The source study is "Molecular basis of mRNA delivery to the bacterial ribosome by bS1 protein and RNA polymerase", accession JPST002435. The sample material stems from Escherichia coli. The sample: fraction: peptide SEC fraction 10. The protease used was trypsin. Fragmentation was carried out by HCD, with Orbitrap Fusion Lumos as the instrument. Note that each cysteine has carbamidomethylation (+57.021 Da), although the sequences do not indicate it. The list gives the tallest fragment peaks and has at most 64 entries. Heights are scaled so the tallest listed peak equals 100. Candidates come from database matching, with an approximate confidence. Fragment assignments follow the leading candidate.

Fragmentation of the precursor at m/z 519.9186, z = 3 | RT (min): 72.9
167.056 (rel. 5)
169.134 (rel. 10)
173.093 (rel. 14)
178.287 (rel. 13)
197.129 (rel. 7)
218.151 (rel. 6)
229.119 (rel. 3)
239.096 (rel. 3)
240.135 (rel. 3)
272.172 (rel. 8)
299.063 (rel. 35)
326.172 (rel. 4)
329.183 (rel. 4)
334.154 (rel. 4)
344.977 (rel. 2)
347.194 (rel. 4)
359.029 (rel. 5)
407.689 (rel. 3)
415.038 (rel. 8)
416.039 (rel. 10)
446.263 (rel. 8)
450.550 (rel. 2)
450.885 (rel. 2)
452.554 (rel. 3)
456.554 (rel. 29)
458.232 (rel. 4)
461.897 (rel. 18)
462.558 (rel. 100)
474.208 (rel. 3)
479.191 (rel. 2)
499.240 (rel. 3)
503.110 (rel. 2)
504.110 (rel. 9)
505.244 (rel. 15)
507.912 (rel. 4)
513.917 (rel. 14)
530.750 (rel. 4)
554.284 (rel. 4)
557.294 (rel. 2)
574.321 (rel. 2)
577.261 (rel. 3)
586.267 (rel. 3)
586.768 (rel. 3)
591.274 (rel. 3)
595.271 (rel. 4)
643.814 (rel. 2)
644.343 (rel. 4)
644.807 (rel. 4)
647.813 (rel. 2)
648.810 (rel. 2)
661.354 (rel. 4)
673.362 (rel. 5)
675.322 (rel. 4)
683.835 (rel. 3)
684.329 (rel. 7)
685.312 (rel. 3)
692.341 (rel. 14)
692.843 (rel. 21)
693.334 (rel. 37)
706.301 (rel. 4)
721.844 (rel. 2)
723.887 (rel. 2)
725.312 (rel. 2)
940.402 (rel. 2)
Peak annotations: 173.09 = b(2) | 218.15 = y(2) | 326.17 = int. PVE | 329.18 = y(3)-H2O | 347.19 = y(3) | 446.26 = y(4) | 462.56 = y(12)^3 | 474.21 = y(8)^2 | 513.92 = precursor-H2O^3 | 530.75 = y(9)^2 | 557.29 = y(5)-NH3 | 574.32 = y(5) | 586.27 = y(10)-H2O^2 | 586.77 = y(10)-H2O^2 iso1 | 595.27 = y(10)^2 | 644.81 = y(11)^2 | 661.35 = y(6) | 684.33 = y(12)-H2O^2 | 693.33 = y(12)^2 | 725.31 = int. PVELD[Cation:Al]F
Leading candidate: ATPVELDFSQVEKA with an aluminium ion in place of three protons (+23.958 Da) (unlocalised) 90%
Organism: Escherichia coli
Precursor neutral mass: 1556.734 Da